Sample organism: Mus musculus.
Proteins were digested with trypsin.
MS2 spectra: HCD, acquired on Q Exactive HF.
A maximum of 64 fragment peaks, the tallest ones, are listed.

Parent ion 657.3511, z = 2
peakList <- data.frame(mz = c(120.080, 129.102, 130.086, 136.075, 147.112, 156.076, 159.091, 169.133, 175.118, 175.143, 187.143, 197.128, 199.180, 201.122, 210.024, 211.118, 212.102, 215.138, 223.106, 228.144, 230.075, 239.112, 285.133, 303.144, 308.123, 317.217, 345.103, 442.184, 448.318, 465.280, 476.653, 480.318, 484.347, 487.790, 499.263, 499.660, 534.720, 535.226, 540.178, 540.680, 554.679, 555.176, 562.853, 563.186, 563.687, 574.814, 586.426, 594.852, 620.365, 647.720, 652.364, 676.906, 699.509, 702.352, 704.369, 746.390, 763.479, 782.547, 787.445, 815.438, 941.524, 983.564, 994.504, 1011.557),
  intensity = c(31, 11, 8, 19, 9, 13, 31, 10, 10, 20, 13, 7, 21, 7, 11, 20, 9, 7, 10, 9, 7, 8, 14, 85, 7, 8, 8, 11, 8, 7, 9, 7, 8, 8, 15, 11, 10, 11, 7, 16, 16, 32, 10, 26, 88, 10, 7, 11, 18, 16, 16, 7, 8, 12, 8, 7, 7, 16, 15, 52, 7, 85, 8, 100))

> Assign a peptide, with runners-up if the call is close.
ARPEFTLPVHF
ID confidence: firm, 99%

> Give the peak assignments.
303.144 y2, 499.263 y4, 228.144 b2, 702.352 b6, 815.438 b7, 1011.557 b9, 574.814 b10^2, 285.133 y2-H2O, 211.118 b2-NH3, 787.445 a7, 983.564 a9, 120.080 imm(F)

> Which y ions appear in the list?
y2 and y4.

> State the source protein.
Glycogen phosphorylase, muscle form (Pygm, Q9WUB3), residues 193 to 203 (not unique: other genes encoding it, 1).

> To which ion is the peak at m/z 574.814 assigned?
What appears at m/z 574.814 is b10^2, namely the first 10 residues (ARPEFTLPVH), charge 2+.

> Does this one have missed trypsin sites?
It has none.